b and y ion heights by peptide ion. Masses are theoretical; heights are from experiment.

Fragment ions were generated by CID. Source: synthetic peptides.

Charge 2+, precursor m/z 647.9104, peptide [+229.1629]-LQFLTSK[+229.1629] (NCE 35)
{343.254, 659} [b1]
{376.276, 260} [y1]
{463.308, 450} [y2]
{471.313, 749} [b2]
{564.355, 899} [y3]
{618.381, 609} [b3]
{677.440, 659} [y4]
{731.465, 569} [b4]
{824.508, 919} [y5]
{832.513, 290} [b5]
{919.545, 130} [b6]
{952.567, 999} [y6]

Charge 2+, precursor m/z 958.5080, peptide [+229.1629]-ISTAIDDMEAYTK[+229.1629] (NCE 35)
{343.254, 210} [b1]
{376.276, 250} [y1]
{430.286, 130} [b2]
{477.323, 250} [y2]
{531.334, 210} [b3]
{601.284, 40} [y8 2+]
{602.371, 509} [b4]
{640.387, 260} [y3]
{657.826, 20} [y9 2+]
{693.345, 20} [y10 2+]
{711.424, 500} [y4]
{715.455, 380} [b5]
{743.868, 30} [y11 2+]
{830.482, 999} [b6]
{840.466, 180} [y5]
{945.509, 639} [b7]
{971.507, 819} [y6]
{1076.550, 130} [b8]
{1086.534, 919} [y7]
{1201.561, 420} [y8]
{1205.592, 340} [b9]
{1276.629, 260} [b10]
{1314.645, 430} [y9]
{1385.682, 250} [y10]
{1439.693, 150} [b11]
{1486.730, 180} [y11]
{1540.740, 120} [b12]
{1573.762, 519} [y12]

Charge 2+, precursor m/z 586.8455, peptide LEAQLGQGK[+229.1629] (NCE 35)
{243.134, 100} [b2]
{314.171, 70} [b3]
{366.234, 30} [y5 2+]
{376.276, 140} [y1]
{430.264, 60} [y6 2+]
{433.297, 659} [y2]
{442.230, 150} [b4]
{465.782, 330} [y7 2+]
{530.303, 40} [y8 2+]
{555.314, 330} [b5]
{561.356, 240} [y3]
{612.335, 70} [b6]
{618.377, 999} [y4]
{731.461, 380} [y5]
{740.394, 170} [b7]
{797.415, 40} [b8]
{859.520, 30} [y6]
{930.557, 40} [y7]